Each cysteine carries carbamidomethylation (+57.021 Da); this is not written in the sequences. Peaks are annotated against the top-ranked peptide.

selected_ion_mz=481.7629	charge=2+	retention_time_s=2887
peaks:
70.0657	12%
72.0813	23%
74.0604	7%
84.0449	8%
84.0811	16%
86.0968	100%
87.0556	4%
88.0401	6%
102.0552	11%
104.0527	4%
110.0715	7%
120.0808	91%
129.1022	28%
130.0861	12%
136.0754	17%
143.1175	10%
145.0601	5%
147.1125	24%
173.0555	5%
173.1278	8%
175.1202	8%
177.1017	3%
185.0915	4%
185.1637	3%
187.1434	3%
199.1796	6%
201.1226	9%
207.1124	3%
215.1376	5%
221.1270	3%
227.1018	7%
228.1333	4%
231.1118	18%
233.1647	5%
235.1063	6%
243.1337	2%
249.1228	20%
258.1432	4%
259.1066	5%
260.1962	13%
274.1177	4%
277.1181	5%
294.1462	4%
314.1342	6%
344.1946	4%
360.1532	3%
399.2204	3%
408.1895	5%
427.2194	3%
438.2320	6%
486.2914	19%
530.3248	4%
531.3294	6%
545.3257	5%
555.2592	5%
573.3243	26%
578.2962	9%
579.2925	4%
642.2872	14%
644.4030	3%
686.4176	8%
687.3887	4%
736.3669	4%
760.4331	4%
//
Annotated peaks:
147.1125 → y1 +K
260.1962 → y2 +I
486.2914 → y4 +PE
573.3243 → y5 +S
277.1181 → b2 +EF
129.1022 → y1-H2O
130.0861 → y1-NH3
259.1066 → b2-H2O
102.0552 → a1
249.1228 → a2
173.1278 → int IS-CO
185.0915 → int SP
201.1226 → int IS
215.1376 → int EI-CO
227.1018 → int PE
243.1337 → int EI
314.1342 → int SPE
427.2194 → int ISPE
70.0657 → immonium P
84.0449 → immonium E-H2O
84.0811 → immonium K-NH3
86.0968 → immonium L/I
120.0808 → immonium F
Candidate: EFISPEIK
Posterior probability: 0.99
Calculated monoisotopic mass: 961.5120 Da
Mass error: -0.8 ppm
Share of listed intensity explained: 63%
Cleavages seen: 5 of 7
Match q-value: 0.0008
Protein match: Protein arginine N-methyltransferase (100115766, A0A7M7G5J0)
Position in protein: 46-53
Neutral mass: 961.511 Da
Order not fixed by the main ion series: E1-F2, P5-E6

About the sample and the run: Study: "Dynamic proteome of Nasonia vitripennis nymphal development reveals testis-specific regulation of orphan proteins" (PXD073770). The biological source of the sample is Nasonia vitripennis. Proteolysis was carried out with trypsin. Instrument used: Q Exactive HF.